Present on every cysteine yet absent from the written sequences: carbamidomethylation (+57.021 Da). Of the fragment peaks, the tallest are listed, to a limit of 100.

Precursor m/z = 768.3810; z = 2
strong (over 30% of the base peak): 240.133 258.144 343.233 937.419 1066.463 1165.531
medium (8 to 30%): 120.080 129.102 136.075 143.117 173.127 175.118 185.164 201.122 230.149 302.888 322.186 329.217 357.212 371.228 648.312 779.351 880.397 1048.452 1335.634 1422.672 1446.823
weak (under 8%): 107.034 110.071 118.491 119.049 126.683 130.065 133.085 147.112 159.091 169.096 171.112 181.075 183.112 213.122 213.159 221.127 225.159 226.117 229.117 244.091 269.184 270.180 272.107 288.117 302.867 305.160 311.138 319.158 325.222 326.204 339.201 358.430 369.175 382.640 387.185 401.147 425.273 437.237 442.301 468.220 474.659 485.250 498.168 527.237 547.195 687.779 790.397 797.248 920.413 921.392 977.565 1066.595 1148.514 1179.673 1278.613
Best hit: ISGLVEGTMYYFR
Assignment confidence: very high
Modifications: none
Chemical formula: C71H106N16O20S
Calculated mass: 1534.7490 Da
Error: -1.0 ppm
Bond coverage: 12 of 12
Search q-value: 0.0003
Order not fixed by the main ion series: none
Peak labels: [(175.118, "y1"), (322.186, "y2"), (485.250, "y3"), (648.312, "y4"), (779.351, "y5"), (880.397, "y6"), (937.419, "y7"), (1066.463, "y8"), (1165.531, "y9"), (1278.613, "y10"), (1335.634, "y11"), (1422.672, "y12"), (201.122, "b2"), (258.144, "b3"), (371.228, "b4"), (305.160, "y2-NH3"), (468.220, "y3-NH3"), (1048.452, "y8-H2O"), (183.112, "b2-H2O"), (240.133, "b3-H2O"), (173.127, "a2"), (230.149, "a3"), (343.233, "a4"), (143.117, "internal GL-CO"), (171.112, "internal GL"), (185.164, "internal LV-CO"), (213.159, "internal LV"), (229.117, "internal VE"), (270.180, "internal GLV"), (288.117, "internal EGT"), (311.138, "internal YF"), (357.212, "internal SGLV"), (387.185, "internal VEGT"), (120.080, "imm F"), (136.075, "imm Y")]

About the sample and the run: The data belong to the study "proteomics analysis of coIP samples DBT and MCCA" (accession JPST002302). This one is from Mus musculus. The sample: genotype: wild type; treatment: anti-DBT antibody pull-down. The digesting enzyme was trypsin. Data were collected with HCD fragmentation on Q Exactive.